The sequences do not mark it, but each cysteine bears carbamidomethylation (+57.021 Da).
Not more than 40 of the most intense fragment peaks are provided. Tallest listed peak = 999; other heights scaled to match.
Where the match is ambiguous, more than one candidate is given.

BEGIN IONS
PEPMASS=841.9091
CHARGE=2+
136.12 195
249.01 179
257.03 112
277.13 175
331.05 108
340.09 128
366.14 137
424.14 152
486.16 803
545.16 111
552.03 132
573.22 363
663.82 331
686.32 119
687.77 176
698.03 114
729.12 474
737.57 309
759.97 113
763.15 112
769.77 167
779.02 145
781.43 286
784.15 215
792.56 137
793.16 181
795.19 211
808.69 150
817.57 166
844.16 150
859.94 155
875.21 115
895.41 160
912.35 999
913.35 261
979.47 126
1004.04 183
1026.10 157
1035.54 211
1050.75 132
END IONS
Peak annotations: 486.16 -> y4; 573.22 -> y5 +S; 686.32 -> y6 +L; 912.35 -> y8 +PE; 277.13 -> b2 +YL; 424.14 -> b3 +M(ox); 257.03 -> y2-H2O; 895.41 -> y8-NH3; 249.01 -> a2; 913.35 -> y8 M+1
Rank 1: YLM(ox)AFEPELSPNQK (firm, 99%)
Modifications: oxidation on M3 | Calculated monoisotopic mass: 1681.8022 Da | Precursor mass error: +0.9 ppm | Cleavages seen: 6 of 13 | Protein: Methyltransferase type 11 (Tery_1361, Q116A1) | Residues: 437-450 | Taxon: Trichodesmium erythraeum | Order not fixed by the main ion series: Y1-L2, A4-E6, P7-E8, P11-K14

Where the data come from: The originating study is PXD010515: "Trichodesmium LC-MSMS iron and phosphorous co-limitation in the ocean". The analysed material came from Trichodesmium erythraeum IMS101. Experimental condition: strain: IMS101. Peptides were generated by digestion with trypsin. Instrument used: Orbitrap Fusion. Fragments were measured at unit resolution, so match them within 0.5 m/z.